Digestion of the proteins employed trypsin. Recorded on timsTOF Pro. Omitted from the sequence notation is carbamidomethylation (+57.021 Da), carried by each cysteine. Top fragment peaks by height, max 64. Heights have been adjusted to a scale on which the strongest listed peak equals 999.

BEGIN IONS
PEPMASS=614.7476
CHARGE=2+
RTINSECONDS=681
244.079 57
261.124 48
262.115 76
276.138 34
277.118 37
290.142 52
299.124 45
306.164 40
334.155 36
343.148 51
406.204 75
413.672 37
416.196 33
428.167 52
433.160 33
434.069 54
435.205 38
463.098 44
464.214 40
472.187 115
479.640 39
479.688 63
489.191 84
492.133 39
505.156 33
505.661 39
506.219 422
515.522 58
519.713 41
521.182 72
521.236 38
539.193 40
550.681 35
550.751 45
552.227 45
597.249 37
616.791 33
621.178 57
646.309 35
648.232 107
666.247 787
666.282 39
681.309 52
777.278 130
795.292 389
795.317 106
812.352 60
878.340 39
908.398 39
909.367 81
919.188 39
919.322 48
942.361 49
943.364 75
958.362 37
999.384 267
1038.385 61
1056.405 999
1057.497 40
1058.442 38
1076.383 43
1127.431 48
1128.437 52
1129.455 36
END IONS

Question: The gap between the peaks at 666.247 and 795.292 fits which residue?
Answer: The step is 129.045; glutamate (E) has residue mass 129.043 and matches it.

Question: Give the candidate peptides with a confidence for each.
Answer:
1. TAGGFECSEDR | 99%

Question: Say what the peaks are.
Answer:
290.142  y(2)
506.219  y(4)
666.247  y(5)
795.292  y(6)
942.361  y(7)
999.384  y(8)
1056.405  y(9)
1127.431  y(10)
489.191  y(4)-NH3
648.232  y(5)-H2O
777.278  y(6)-H2O
1038.385  y(9)-H2O
416.196  b(5)-H2O
277.118  int(FE)
1128.437  y(10) M+1